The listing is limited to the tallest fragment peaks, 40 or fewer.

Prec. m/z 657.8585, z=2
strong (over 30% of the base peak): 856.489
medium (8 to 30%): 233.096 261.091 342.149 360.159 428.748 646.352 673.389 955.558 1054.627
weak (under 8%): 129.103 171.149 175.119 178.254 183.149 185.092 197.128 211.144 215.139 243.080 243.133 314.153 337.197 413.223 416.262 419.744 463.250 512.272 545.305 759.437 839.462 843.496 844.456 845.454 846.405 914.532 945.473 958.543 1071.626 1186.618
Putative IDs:
1) EMVVPLTEALGR [confident]
Modified residues: none; Intensity explained: 79%; Measured neutral mass: 1313.702 Da; Order not fixed by the main ion series: E1-M2, A9-G11
Matched peaks:
y8: 856.489
b2: 261.091
b3: 360.159
y9: 955.558
a2: 233.096
b3-H2O: 342.149
y6: 646.352
y10: 1054.627
y8++: 428.748
internal PL-CO: 183.149
y7: 759.437
y4: 416.262
b2-H2O: 243.080
internal LT: 215.139
y1: 175.119
y8-H2O++: 419.744
y5: 545.305
internal PL: 211.144
y8-NH3: 839.462
internal VP: 197.128
internal PLTEA: 512.272
Likely also present: KTGLMDAEVIAGIPISATGK, 3+, precursor 658.03. Ions: y5 463.250, y7 673.389, y9 843.496, b8 846.405, y10 914.532, b9 945.473, b12 1186.618

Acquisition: The sample was sourced from Moorella thermoacetica ATCC 39073. The sample was digested using trypsin. Precursors were fragmented using HCD; instrument: Orbitrap Fusion Lumos.